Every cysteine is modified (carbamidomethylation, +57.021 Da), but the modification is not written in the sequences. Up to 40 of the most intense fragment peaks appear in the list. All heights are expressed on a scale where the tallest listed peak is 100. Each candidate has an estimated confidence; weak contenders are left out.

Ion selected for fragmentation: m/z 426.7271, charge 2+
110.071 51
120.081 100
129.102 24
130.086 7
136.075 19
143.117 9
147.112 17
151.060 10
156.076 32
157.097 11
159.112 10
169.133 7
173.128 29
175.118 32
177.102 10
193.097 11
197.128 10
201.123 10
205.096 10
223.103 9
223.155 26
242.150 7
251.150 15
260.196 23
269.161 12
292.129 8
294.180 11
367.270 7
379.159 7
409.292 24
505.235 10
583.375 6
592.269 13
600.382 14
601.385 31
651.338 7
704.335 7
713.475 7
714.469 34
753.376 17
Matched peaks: {"imm(F)": 120.081, "a2": 129.102, "y1-NH3": 130.086, "y1": 147.112, "b2": 157.097, "y2": 260.196, "int(GSSF)": 379.159, "y7": 753.376}
Peptide call: VGSSFDIK, 98%
Modified residues: none | Formula: C38H61N9O13 | Calculated monoisotopic mass: 851.4389 Da | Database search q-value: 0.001

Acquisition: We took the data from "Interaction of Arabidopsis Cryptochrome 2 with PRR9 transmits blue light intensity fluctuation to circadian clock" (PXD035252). Derived from Arabidopsis thaliana. Experimental condition: genotype: PRR9:PRR9-GFP transgenic; material: seedlings; treatment: blue light 40 µmol m-2 s-1; time: 5 h blue light from ZT0 (ZT5); medium: MS medium with 3% sucrose; extract: GFP-Trap immunoprecipitation of PRR9-GFP, on-bead trypsin digest. Protease for the digest: trypsin. MS instrument: Orbitrap Fusion Lumos | fragmentation: HCD.